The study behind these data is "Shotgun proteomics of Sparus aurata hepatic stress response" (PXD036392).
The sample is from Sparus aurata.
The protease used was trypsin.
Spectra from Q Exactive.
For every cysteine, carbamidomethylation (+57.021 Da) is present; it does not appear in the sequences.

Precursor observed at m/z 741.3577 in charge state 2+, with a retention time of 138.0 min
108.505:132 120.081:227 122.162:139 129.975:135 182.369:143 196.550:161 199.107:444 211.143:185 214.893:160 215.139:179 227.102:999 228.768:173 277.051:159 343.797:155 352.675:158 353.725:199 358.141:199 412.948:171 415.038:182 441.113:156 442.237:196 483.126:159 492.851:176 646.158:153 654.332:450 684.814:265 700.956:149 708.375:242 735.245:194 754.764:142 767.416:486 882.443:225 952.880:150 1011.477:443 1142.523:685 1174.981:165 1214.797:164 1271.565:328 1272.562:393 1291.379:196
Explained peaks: 654.332 = y5, 767.416 = y6 +L, 882.443 = y7 +D, 1011.477 = y8 +E, 1142.523 = y9 +M, 1271.565 = y10 +E, 684.814 = y11^2+ +P, 211.143 = b2 +IP, 358.141 = int(PEM), 120.081 = imm. F, 1272.562 = y10 M+1
Putative peptide: IPEMEDLGQFFR, probability 99%
Modified residues: none; Chemical formula: C67H100N16O20S; Calculated monoisotopic mass: 1480.7021 Da; Precursor error: -0.8 ppm; Share of listed intensity explained: 40%; Protein match: Long-chain-fatty-acid--CoA ligase (acsl6, A0A671WKI2); Protein positions: 39-50; Protein's organism: Sparus aurata; Precursor neutral mass: 1480.701 Da